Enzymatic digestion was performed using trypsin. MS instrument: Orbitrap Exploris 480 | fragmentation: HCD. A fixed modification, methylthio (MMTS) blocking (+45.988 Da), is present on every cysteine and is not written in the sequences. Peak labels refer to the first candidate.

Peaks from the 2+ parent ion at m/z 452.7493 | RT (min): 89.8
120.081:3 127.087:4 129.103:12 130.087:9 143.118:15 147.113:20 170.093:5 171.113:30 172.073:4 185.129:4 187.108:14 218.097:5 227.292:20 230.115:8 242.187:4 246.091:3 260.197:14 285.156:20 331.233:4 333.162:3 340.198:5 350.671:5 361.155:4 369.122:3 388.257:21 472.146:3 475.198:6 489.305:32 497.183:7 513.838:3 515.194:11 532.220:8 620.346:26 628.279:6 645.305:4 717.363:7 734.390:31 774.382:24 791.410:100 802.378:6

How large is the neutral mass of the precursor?
903.484 Da; that is (m/z − 1.00728) times 2.

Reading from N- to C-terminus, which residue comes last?
The residue is lysine (K).

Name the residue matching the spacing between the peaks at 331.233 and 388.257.
The interval measures 57.024 and matches glycine (G), residue mass 57.021.

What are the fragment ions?
147.113 y1 +K | 260.197 y2 +I | 331.233 y3 +A | 388.257 y4 +G | 489.305 y5 +T | 620.346 y6 +M | 734.390 y7 +N | 791.410 y8 +G | 171.113 b2 +LG | 285.156 b3 +N | 645.305 b7 | 129.103 y1-H2O | 130.087 y1-NH3 | 242.187 y2-H2O | 717.363 y7-NH3 | 774.382 y8-NH3 | 628.279 b7-NH3 | 143.118 a2 | 172.073 internal GN | 185.129 internal AI | 218.097 internal NM-CO | 230.115 internal TGA | 246.091 internal NM | 361.155 internal MTGA

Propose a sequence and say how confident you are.
LGNMTGAIK (0.99)

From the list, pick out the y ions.
y1, y2, y3, y4, y5, y6, y7 and y8.

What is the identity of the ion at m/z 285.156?
m/z 285.156 = b3; the first 3 residues (LGN), charge 1+.